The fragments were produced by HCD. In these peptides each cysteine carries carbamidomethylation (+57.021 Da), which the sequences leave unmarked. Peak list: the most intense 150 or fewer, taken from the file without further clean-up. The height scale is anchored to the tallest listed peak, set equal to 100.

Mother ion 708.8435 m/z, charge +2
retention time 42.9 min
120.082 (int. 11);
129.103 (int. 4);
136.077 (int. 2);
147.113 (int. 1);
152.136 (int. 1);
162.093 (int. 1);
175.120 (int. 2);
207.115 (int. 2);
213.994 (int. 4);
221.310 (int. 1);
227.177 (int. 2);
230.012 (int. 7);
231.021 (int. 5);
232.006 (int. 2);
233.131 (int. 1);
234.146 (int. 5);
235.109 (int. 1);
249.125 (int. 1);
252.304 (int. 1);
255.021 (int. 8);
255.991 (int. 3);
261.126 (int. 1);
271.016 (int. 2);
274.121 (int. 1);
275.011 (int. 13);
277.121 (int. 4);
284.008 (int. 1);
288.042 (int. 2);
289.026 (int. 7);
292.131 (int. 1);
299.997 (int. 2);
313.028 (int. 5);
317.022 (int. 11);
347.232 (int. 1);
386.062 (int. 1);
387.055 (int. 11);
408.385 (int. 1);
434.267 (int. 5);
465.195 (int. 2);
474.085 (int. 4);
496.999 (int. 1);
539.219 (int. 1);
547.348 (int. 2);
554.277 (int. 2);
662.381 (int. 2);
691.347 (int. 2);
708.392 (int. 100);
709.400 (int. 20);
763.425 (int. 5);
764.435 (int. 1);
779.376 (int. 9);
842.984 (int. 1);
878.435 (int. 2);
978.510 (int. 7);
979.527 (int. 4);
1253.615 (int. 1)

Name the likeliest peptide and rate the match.
FSGM(+15.99)SQTDLSLSK
Estimated confidence: 99%
Alternative assignments: none

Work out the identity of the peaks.
| m/z | ion |
|---|---|
| 120.082 | imm(F) |
| 129.103 | y1-H2O |
| 147.113 | y1 |
| 207.115 | a2 |
| 234.146 | y2 |
| 235.109 | b2 |
| 274.121 | b3-H2O |
| 292.131 | b3 |
| 347.232 | y3 |
| 434.267 | y4 |
| 547.348 | y5 |
| 554.277 | y10-H2O 2+ |
| 662.381 | y6 |
| 763.425 | y7 |
| 764.435 | y7 M+1 |
| 978.510 | y9 |